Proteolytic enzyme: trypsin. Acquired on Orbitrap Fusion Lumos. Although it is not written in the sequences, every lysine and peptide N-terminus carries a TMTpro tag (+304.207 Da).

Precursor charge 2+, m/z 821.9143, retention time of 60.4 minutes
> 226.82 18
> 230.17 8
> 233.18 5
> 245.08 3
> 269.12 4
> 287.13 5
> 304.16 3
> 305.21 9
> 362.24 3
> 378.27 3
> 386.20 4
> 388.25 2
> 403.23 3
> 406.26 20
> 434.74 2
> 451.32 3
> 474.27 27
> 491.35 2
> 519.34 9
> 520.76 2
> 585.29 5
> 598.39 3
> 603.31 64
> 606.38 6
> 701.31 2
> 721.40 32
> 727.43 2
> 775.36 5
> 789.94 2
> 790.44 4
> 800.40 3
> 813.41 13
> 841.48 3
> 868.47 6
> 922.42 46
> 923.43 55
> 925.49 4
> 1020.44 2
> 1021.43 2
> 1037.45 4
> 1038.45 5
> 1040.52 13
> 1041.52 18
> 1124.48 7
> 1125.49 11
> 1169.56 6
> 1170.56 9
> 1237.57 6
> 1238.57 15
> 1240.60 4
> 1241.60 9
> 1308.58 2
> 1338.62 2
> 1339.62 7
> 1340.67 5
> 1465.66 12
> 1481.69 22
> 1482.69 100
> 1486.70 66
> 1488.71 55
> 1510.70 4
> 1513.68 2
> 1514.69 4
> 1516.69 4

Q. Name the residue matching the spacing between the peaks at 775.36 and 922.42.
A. The match is phenylalanine (F): gap 147.06, residue mass 147.07.

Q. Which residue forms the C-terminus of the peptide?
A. Arginine, symbol R.

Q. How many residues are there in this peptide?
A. 12 residues in total.

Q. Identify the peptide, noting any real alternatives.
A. TLSDFGDEAVER (confidence 99%)

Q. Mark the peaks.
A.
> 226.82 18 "n/a"
> 230.17 8 "n/a"
> 233.18 5 "n/a"
> 245.08 3 "n/a"
> 269.12 4 "n/a"
> 287.13 5 "y2-17"
> 304.16 3 "y2"
> 305.21 9 "tag ion"
> 362.24 3 "n/a"
> 378.27 3 "a1"
> 386.20 4 "y3-17"
> 388.25 2 "n/a"
> 403.23 3 "y3"
> 406.26 20 "b1"
> 434.74 2 "n/a"
> 451.32 3 "n/a"
> 474.27 27 "y4"
> 491.35 2 "a2"
> 519.34 9 "b2"
> 520.76 2 "n/a"
> 585.29 5 "y5-18"
> 598.39 3 "n/a"
> 603.31 64 "y5"
> 606.38 6 "b3"
> 701.31 2 "y6-17"
> 721.40 32 "b4"
> 727.43 2 "n/a"
> 775.36 5 "y7"
> 789.94 2 "n/a"
> 790.44 4 "n/a"
> 800.40 3 "n/a"
> 813.41 13 "n/a"
> 841.48 3 "n/a"
> 868.47 6 "b5"
> 922.42 46 "y8"
> 923.43 55 "n/a"
> 925.49 4 "b6"
> 1020.44 2 "n/a"
> 1021.43 2 "n/a"
> 1037.45 4 "y9"
> 1038.45 5 "n/a"
> 1040.52 13 "b7"
> 1041.52 18 "n/a"
> 1124.48 7 "y10"
> 1125.49 11 "n/a"
> 1169.56 6 "b8"
> 1170.56 9 "n/a"
> 1237.57 6 "y11"
> 1238.57 15 "n/a"
> 1240.60 4 "b9"
> 1241.60 9 "n/a"
> 1308.58 2 "n/a"
> 1338.62 2 "n/a"
> 1339.62 7 "n/a"
> 1340.67 5 "n/a"
> 1465.66 12 "n/a"
> 1481.69 22 "n/a"
> 1482.69 100 "n/a"
> 1486.70 66 "n/a"
> 1488.71 55 "n/a"
> 1510.70 4 "n/a"
> 1513.68 2 "n/a"
> 1514.69 4 "n/a"
> 1516.69 4 "n/a"

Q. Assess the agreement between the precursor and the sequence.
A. m/z (calc) = 821.9158; error = -1.8 ppm.

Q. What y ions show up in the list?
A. y2, y3, y4, y5, y7, y8, y9, y10 and y11.

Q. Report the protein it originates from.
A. Cysteine--tRNA ligase (cysS, Q6MKR7), residues 299 to 310.

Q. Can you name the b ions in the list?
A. b1, b2, b3, b4, b5, b6, b7, b8 and b9.